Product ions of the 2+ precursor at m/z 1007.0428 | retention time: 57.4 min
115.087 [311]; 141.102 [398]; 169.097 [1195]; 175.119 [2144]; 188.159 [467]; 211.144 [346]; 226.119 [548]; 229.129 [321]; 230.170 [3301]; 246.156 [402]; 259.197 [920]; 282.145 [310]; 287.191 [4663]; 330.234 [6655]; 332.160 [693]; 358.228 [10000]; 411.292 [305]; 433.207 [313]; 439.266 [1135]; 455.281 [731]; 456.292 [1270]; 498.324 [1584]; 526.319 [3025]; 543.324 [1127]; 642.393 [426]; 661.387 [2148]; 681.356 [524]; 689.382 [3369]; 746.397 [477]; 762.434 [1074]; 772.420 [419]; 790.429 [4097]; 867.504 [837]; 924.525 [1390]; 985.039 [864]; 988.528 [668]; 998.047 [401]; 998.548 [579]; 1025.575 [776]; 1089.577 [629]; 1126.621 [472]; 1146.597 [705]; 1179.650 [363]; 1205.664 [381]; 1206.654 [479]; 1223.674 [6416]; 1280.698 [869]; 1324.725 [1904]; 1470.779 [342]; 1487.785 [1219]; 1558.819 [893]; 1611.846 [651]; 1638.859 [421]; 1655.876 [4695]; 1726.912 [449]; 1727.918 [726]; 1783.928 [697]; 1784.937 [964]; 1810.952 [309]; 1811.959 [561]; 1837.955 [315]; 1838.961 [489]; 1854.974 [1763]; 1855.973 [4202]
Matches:
1) [TMT6plex]-GAPAYTPTTGPQVSPLAR	confident, 99%
Modified residues: a TMT 6/10/11-plex tag on the N-terminus
Molecular formula: C87[13C]4H146N23[15N]O27
Calculated monoisotopic mass: 2012.0894 Da
Precursor error: -9.1 ppm
Explained intensity: 84%
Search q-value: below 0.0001
Organism: Equus caballus
Neutral mass: 2012.071 Da
Labelled peaks:
115.087 [311] (n/a); 141.102 [398] (AP-CO internal); 169.097 [1195] (AP internal); 175.119 [2144] (y1); 188.159 [467] (n/a); 211.144 [346] (PL internal); 226.119 [548] (PQ internal); 229.129 [321] (y2-NH3); 230.170 [3301] (tag ion); 246.156 [402] (y2); 259.197 [920] (a1); 282.145 [310] (n/a); 287.191 [4663] (b1); 330.234 [6655] (a2); 332.160 [693] (PAY internal); 358.228 [10000] (b2); 411.292 [305] (n/a); 433.207 [313] (PAYT internal); 439.266 [1135] (y4-NH3); 455.281 [731] (b3); 456.292 [1270] (y4); 498.324 [1584] (a4); 526.319 [3025] (b4); 543.324 [1127] (y5); 642.393 [426] (y6); 661.387 [2148] (a5); 681.356 [524] (n/a); 689.382 [3369] (b5); 746.397 [477] (n/a); 762.434 [1074] (a6); 772.420 [419] (b6-H2O); 790.429 [4097] (b6); 867.504 [837] (y8); 924.525 [1390] (y9); 985.039 [864] (n/a); 988.528 [668] (b8); 998.047 [401] (precursor-H2O^2+); 998.548 [579] (precursor-NH3^2+); 1025.575 [776] (y10); 1089.577 [629] (b9); 1126.621 [472] (y11); 1146.597 [705] (b10); 1179.650 [363] (n/a); 1205.664 [381] (y12-H2O); 1206.654 [479] (y12-NH3); 1223.674 [6416] (y12); 1280.698 [869] (n/a); 1324.725 [1904] (y13); 1470.779 [342] (b13); 1487.785 [1219] (y14); 1558.819 [893] (y15); 1611.846 [651] (n/a); 1638.859 [421] (y16-NH3); 1655.876 [4695] (y16); 1726.912 [449] (y17); 1727.918 [726] (y17 isotope); 1783.928 [697] (n/a); 1784.937 [964] (n/a); 1810.952 [309] (n/a); 1811.959 [561] (n/a); 1837.955 [315] (n/a); 1838.961 [489] (n/a); 1854.974 [1763] (n/a); 1855.973 [4202] (n/a)

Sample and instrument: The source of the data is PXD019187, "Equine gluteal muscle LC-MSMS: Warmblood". organism=Equus caballus. Sample conditions: strain: Warmblood; material: gluteus medius muscle; mixed groups: myofibrillar myopathy and control horses in one TMT10 set; extract: RIPA buffer protein extract, tryptic peptides. The protein sample was treated with trypsin for digestion. The mass spectrometer used for acquisition was Q Exactive HF.